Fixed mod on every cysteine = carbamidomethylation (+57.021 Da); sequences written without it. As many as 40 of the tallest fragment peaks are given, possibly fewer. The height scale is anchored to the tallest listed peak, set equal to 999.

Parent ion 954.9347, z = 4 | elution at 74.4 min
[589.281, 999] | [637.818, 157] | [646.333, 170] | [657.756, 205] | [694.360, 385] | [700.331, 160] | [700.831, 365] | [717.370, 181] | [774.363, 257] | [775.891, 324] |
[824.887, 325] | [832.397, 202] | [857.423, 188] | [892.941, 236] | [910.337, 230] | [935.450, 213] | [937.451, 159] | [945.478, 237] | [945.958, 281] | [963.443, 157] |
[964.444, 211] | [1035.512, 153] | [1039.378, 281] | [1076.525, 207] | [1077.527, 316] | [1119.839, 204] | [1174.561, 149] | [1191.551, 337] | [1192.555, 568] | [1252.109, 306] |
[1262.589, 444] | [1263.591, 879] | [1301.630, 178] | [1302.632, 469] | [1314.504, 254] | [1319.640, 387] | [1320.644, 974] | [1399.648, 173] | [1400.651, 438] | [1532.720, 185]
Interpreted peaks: b10^2 = 637.82, y10^2 = 657.76, b11^2 = 694.36, b12^2 = 775.89, b13^2 = 857.42, b14^2 = 892.94, y7 = 910.34, b7 = 935.45, b16^2 = 1035.51, y8 = 1039.38, b20^2 = 1252.11, y10 = 1314.50
Hits:
- RHPYFYAPELLYYANK[Carbamyl]YNGVFQECCQAEDK (40%)
- anything else (60%)
Measured neutral mass: 3815.710 Da

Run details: Taxon: Homo sapiens. Conditions of this sample: material: recombinant osteopontin in vitro digest; treatment: ADAMTS8 digestion. Proteins were digested with trypsin. Peptides were fragmented with CID and the spectra were recorded on Orbitrap Fusion Lumos.